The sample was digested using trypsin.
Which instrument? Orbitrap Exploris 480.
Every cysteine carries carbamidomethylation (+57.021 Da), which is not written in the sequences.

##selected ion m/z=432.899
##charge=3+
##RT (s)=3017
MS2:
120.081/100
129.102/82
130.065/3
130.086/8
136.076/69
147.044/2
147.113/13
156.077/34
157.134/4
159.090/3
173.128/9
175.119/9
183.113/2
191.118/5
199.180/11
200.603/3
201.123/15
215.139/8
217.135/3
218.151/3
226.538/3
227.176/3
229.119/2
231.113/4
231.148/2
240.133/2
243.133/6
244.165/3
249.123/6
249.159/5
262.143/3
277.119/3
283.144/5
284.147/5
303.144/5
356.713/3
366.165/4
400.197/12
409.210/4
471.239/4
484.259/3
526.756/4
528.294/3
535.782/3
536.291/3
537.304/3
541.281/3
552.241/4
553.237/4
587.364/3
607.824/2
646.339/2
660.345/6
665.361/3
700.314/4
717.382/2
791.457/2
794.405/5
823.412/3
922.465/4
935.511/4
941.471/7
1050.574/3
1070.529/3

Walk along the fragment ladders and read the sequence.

The precursor has m/z 432.899 and charge 3+, which gives a neutral mass of 1295.675 Da.

y series read C-terminus first; origin at water plus a proton (19.018):
y1 147.113: +128.095 = K
y2 262.143: +115.030 = D
y3 409.210: +147.067 = F
y4 537.304: +128.094 = K
y5 665.361: +128.057 = Q
y6 794.405: +129.044 = E
y7 941.471: +147.066 = F
y8 1070.529: +129.058 = E
Difference between MH+ and the last y ion: 226.15 = a gap consistent with L/I + L/I

Putting the steps together: [226.15]EFEQKFDK. This is not a full sequence.

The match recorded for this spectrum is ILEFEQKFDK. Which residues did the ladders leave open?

226.15 Da is IL, whose residues add up to 226.168.
Peptide mass: 1295.676 Da (calculated).

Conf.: near certain
Annotation: immonium F = 120.081, y1-H2O = 129.102, y1-NH3 = 130.086, y1 = 147.113, a2 = 199.180, b2 = 227.176, y2 = 262.143, y3 = 409.210, y7(2+) = 471.239, y8-H2O(2+) = 526.756, y4 = 537.304, y5 = 665.361, y6 = 794.405, y7 = 941.471, y8 = 1070.529